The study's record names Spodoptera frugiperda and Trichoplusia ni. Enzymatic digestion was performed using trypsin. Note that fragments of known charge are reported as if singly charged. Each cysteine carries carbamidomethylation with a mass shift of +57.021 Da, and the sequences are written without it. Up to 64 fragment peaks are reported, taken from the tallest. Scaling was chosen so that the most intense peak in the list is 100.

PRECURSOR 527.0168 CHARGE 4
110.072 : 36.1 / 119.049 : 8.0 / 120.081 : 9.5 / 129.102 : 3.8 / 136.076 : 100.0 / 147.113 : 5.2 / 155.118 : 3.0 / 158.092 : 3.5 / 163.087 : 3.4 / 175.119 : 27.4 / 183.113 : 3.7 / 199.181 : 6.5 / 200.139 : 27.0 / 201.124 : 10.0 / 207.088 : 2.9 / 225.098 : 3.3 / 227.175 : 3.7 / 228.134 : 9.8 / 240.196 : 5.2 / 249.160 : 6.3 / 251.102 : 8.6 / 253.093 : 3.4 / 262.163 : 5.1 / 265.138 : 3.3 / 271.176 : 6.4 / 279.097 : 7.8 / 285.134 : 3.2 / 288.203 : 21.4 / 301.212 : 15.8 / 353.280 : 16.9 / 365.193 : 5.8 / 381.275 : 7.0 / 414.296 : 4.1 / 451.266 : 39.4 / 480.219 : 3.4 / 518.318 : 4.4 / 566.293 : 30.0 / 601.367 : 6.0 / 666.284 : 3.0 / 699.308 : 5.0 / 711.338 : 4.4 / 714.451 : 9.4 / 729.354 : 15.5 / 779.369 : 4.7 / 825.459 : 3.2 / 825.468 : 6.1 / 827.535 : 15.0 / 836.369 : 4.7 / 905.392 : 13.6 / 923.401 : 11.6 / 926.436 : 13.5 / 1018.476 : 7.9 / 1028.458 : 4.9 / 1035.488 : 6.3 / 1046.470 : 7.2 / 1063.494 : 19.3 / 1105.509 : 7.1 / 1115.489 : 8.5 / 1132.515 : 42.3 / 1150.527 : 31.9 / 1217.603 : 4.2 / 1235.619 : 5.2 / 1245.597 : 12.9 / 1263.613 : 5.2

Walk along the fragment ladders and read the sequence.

The precursor appears at m/z 527.0168 with charge 4+; its neutral mass is 2104.038 Da.

y series, C-terminal residue first, counted from water plus a proton (19.018):
y1 175.119: +156.101 = R
y2 288.203: +113.084 = L/I
y3 451.266: +163.063 = Y
y4 566.293: +115.027 = D
y5 729.354: +163.061 = Y
Mass difference, last y ion to MH+: 1375.69 = a stretch that the mass alone does not identify

With a proton (1.007) as the starting point, the b ladder from the N-terminus reads:
b2 228.134: +227.127 = possibly A + R, or L/I + N, or Q + V (order not shown)
b3 365.193: +137.059 = H
b4 480.219: +115.026 = D
b? 666.284: +186.065 = possibly W, or A + D, or E + G (order not shown)
b? 779.369: +113.085 = L/I
b? 926.436: +147.067 = F
b? 1063.494: +137.058 = H
b? 1150.527: +87.033 = S
b? 1263.613: +113.086 = L/I

The complement of y 729.354 lies 113.09 from b 1263.613: L/I

What the steps support is (227.127 Da)HD(186.065 Da)LFHSLLYDYLR; they leave the rest open. L stands for leucine or isoleucine, which have the same mass.

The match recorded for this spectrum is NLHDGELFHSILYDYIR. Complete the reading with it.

Gap 227.127 -> NL (227.127)
Gap 186.065 -> GE (186.064)
Calculated mass 2104.038 Da; observed 2104.038 Da.

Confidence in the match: confident, 99%
Assignments: 175.12 (y1), 288.20 (y2), 451.27 (y3), 566.29 (y4), 729.35 (y5), 228.13 (b2), 365.19 (b3), 480.22 (b4), 666.28 (b6), 779.37 (b7), 926.44 (b8), 1063.49 (b9), 1150.53 (b10), 1263.61 (b11), 158.09 (y1-NH3), 271.18 (y2-NH3), 1046.47 (b9-NH3), 1132.52 (b10-H2O), 1245.60 (b11-H2O), 200.14 (a2), 1035.49 (a9), 1235.62 (a11), 183.11 (internal SI-H2O), 199.18 (internal IL-CO), 201.12 (internal SI), 207.09 (internal HS-H2O), 225.10 (internal HS), 227.18 (internal IL), 251.10 (internal YD-CO), 253.09 (internal HD), 279.10 (internal YD), 285.13 (internal FH), 110.07 (imm. H), 120.08 (imm. F), 136.08 (imm. Y)